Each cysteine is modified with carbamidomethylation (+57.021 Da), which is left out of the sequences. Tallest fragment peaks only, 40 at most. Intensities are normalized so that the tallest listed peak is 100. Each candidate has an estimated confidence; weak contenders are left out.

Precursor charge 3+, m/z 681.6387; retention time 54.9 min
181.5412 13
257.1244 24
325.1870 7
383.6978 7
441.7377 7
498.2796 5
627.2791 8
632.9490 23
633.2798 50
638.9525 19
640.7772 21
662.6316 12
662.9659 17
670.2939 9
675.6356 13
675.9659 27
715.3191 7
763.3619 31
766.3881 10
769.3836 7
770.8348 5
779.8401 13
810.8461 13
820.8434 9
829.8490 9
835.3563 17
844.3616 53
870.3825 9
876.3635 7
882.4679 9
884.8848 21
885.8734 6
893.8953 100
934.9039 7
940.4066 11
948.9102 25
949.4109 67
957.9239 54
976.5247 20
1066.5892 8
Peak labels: no ion series assigned
First choice: unassigned
Precursor neutral mass: 2041.894 Da

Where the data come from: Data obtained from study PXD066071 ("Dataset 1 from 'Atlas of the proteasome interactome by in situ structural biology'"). Sample organism: Homo sapiens. The sample: treatment: in situ SDA crosslinking with UV; fraction: SEC fraction 7. The protease used was trypsin. The measurements were made on Orbitrap Eclipse.